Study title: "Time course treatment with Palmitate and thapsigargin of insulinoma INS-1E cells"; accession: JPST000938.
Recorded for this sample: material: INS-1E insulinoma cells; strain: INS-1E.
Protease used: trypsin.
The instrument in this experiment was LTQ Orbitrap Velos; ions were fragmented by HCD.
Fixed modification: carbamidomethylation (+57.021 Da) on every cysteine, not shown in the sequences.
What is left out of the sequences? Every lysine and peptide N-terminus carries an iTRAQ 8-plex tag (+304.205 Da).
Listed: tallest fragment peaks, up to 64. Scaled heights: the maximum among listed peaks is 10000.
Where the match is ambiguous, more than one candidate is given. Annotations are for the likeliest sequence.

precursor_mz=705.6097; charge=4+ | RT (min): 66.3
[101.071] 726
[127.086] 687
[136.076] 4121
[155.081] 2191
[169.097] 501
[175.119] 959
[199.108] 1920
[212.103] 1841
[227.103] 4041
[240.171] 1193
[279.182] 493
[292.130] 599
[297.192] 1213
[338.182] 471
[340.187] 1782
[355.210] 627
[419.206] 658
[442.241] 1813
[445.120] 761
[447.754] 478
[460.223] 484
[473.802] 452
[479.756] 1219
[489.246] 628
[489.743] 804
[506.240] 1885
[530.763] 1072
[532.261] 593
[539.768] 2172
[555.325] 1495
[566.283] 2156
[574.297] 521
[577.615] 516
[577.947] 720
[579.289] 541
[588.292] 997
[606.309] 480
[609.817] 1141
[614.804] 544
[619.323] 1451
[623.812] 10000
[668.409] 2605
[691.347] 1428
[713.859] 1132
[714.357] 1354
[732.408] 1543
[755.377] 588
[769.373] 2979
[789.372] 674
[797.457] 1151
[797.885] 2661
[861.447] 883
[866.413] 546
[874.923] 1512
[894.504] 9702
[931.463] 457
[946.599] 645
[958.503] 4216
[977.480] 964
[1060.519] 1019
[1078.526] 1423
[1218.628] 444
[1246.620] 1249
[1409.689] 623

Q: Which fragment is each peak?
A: 175.119 (y1 +R); 419.206 (y3 +PM[Oxidation]); 506.240 (y4 +S); 619.323 (y5 +L); 732.408 (y6 +L); 861.447 (y7 +E); 958.503 (y8 +P); 479.756 (y8^2); 977.480 (b5); 489.246 (b5^2); 1078.526 (b6 +T); 539.768 (b6^2); 588.292 (b7^2 +P); 1246.620 (b8 +A); 623.812 (b8^2); 1409.689 (b9 +Y); 769.373 (b10^2 +Q); 797.885 (b11^2 +G); 874.923 (b13^2 +PG); 931.463 (b14^2 +I); 355.210 (y3-CH4SO); 442.241 (y4-CH4SO); 555.325 (y5-CH4SO); 668.409 (y6-CH4SO); 797.457 (y7-CH4SO); 894.504 (y8-CH4SO); 447.754 (y8-CH4SO^2); 1060.519 (b6-H2O); 530.763 (b6-H2O^2); 579.289 (b7-H2O^2); 614.804 (b8-H2O^2); 789.372 (b11-NH3^2); 866.413 (b13-NH3^2); 1218.628 (a8); 127.086 (int GP-CO); 155.081 (int GP); 169.097 (int PA); 199.108 (int TP); 212.103 (int GPG); 227.103 (int PE); 292.130 (int YQ); 340.187 (int IPE); 460.223 (int PAYQ); 101.071 (Q immonium); 136.076 (Y immonium)

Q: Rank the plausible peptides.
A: {"EREEETPAYQGPGIPELLSPM[Oxidation]R": "99%"}

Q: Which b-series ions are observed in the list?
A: b5, b6, b7, b8, b9, b10, b11, b13 and b14.